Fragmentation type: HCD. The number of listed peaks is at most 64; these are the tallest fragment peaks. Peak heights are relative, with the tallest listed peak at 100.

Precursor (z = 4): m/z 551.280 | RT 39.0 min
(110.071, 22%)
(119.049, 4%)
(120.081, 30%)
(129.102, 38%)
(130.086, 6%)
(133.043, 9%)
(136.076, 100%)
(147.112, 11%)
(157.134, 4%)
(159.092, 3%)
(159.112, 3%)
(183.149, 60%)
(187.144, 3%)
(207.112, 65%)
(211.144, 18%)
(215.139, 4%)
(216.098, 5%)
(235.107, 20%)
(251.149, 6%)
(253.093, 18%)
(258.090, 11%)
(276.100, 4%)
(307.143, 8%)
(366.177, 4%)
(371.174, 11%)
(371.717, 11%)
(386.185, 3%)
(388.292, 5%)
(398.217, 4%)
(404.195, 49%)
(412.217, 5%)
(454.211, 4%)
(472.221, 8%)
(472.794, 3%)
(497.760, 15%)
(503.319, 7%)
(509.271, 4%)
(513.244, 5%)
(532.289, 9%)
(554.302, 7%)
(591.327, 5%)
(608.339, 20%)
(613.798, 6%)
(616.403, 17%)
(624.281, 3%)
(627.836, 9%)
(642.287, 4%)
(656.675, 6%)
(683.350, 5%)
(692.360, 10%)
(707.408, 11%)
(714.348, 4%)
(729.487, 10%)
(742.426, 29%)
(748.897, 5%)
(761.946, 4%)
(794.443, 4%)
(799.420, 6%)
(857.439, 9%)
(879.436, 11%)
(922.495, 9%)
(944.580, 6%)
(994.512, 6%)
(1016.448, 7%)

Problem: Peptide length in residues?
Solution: Length: 18 residues.

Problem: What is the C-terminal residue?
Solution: Lysine (K)

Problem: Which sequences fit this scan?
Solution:
* YAPIC(cam)TLEFLHDPIKPC(cam)K (confident)

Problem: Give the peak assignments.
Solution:
110.07,imm H
120.08,imm F
129.10,y1-18
130.09,y1-17
133.04,imm C(cam)
136.08,imm Y
147.11,y1
183.15,internal PI-28
187.14,internal TL-28
207.11,a2
211.14,internal PI
215.14,internal TL
235.11,b2
251.15,internal LH
253.09,internal HD
258.09,internal PC(cam)
307.14,y2
366.18,internal LHD
371.17,internal PIC(cam)
371.72,y6^2
386.19,y3-18
398.22,internal FLH
404.20,y3
472.22,internal PIC(cam)T
497.76,y8^2
513.24,internal FLHD
532.29,y4
554.30,y9^2
627.84,y10^2
656.68,y16^3
683.35,y11-18^2
692.36,y11^2
714.35,internal PIC(cam)TLE
742.43,y6
748.90,y12^2
799.42,y13^2
879.44,y14^2
994.51,y8
Probable co-eluting peptide: KGPEPVVSQIIDKLK (3+), giving y3 388.29, b4 412.22, y4 503.32, b5 509.27, b6 608.34, y5 616.40, b7 707.41, y6 729.49, b8 794.44, b9 922.50, y8 944.58